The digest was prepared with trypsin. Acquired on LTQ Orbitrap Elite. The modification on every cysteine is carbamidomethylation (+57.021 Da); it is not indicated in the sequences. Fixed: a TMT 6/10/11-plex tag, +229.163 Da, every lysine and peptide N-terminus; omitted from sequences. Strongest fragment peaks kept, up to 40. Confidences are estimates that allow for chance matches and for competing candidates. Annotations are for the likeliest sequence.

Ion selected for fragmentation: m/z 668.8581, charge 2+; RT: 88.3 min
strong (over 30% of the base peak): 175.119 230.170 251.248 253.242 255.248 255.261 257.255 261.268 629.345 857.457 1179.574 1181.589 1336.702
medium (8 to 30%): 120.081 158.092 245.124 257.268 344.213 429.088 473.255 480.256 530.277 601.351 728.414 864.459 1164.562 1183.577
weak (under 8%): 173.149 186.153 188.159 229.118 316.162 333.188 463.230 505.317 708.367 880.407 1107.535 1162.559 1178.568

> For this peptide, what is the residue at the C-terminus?
Arginine (R)

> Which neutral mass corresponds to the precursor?
Mass (neutral) 1335.702 Da, computed as (m/z − 1.00728) × 2.

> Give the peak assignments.
  120.081 immonium F
  158.092 y1-17
  175.119 y1
  230.170 whole tag
  245.124 y2-17
  316.162 y3-17
  333.188 y3
  344.213 b1
  463.230 y4-17
  473.255 b2
  480.256 y4
  530.277 b3
  601.351 a4
  629.345 b4
  708.367 y6
  728.414 b5
  857.457 b6
  864.459 y8
  1336.702 p

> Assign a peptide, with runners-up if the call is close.
NEGVVEFASR
Match confidence: 0.99

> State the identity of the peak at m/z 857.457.
It is b6 at m/z 857.457: the first 6 residues (NEGVVE), charge 1+.